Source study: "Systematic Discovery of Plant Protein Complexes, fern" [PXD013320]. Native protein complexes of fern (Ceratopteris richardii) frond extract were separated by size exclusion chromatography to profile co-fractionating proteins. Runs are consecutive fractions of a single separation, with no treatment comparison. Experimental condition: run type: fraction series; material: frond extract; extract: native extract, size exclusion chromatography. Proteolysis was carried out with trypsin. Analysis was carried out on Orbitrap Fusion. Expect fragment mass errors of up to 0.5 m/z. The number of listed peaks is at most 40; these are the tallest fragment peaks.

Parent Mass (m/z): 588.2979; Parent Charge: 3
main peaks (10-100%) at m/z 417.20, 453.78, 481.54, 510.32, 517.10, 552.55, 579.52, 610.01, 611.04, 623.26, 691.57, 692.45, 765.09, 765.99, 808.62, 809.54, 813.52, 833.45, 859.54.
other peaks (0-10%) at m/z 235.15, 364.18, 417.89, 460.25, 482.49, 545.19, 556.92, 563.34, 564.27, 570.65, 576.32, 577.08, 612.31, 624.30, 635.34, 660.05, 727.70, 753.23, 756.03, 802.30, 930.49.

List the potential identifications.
{"FSFYDAAKPIYTSPR": "99%"}

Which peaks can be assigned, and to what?
y_13++ = 765.09 | y_12++ = 691.57 | y_11++ = 610.01 | y_14++ = 808.62 | y_10++ = 552.55 | y_8++ = 481.54 | y_7++ = 417.20 | y_5 = 623.26 | y_13+++ = 510.32 | y_9++ = 517.10 | y_7 = 833.45 | b_10++ = 570.65 | b_3-H2O = 364.18 | b_7 = 802.30 | b_2 = 235.15 | y_4 = 460.25 | b_8 = 930.49 | y_5 M+1 = 624.30 | b_5 = 660.05 | b_4 = 545.19 | y_13-H2O++ = 756.03

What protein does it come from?
Glucose-1-phosphate adenylyltransferase (KP509_28G042900, A0A8T2RD98), residues 377 to 391.

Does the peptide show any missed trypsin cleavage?
The peptide contains none.

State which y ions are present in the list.
y4, y5, y7, y8, y9, y10, y11, y12, y13 and y14.